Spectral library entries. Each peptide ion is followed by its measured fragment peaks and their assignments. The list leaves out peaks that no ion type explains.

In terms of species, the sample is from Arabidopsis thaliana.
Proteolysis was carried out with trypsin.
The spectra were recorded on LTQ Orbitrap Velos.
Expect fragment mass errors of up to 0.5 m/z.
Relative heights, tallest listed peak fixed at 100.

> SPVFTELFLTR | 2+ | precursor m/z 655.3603
266.2 5 (b3-H2O)
276.5 9 (y2)
389.4 17 (y3)
390.6 5 (y3 isotope)
413.4 7 (b4-H2O)
431.3 8 (b4)
532.4 5 (b5)
646.2 100 (parent-H2O^2)
649.6 28 (y5)
661.5 6 (b6)
774.6 24 (b7)
778.7 26 (y6)
879.7 52 (y7)
921.6 6 (b8)
1026.7 77 (y8)
1034.7 12 (b9)
1125.8 25 (y9)
How sure: very high

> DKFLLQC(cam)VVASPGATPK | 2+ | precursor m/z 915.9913
327.4 2 (y3-H2O)
345.4 5 (y3)
391.4 4 (b3)
414.4 2 (y9^2)
473.3 2 (y5)
486.3 5 (b4-H2O)
504.4 11 (b4)
552.4 9 (y6-H2O or b9^2)
570.4 58 (y6)
589.5 6 (a5)
599.4 6 (b5-H2O)
617.5 22 (b5)
639.5 7 (y7-H2O)
657.5 46 (y7)
710.5 9 (y8-H2O)
728.5 62 (y8)
745.6 16 (b6)
794.7 10 (y15^2 or b15^2)
809.6 18 (y9-H2O)
827.6 60 (y9)
906.9 100 (parent-H2O^2)
926.6 21 (y10)
1004.6 32 (b8)
1086.6 76 (y11)
1103.7 40 (b9)
1174.8 57 (b10)
1197.8 23 (y12-NH3)
1214.7 87 (y12)
1243.8 12 (b11-H2O)
1261.8 60 (b11)
1327.8 47 (y13)
1422.8 3 (y14-H2O)
1440.8 24 (y14)
1486.8 15 (b14)
1570.0 9 (b15-H2O or y15-H2O)
1587.9 56 (y15)
How sure: very high

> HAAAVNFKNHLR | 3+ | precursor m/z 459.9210
175.2 6 (y1)
181.2 5 (a2)
209.2 15 (b2)
288.3 6 (y2)
351.3 8 (b4)
425.4 15 (y3)
514.4 6 (y8^2)
539.3 54 (y4)
545.9 11 (b10^2)
550.1 14 (y9^2)
564.3 18 (b6)
576.5 19 (y10-H2O^2)
585.5 100 (y10^2)
602.5 12 (b11^2)
621.1 87 (y11^2)
667.5 13 (y5)
711.5 19 (b7)
814.6 3 (y6)
839.6 3 (b8)
How sure: very high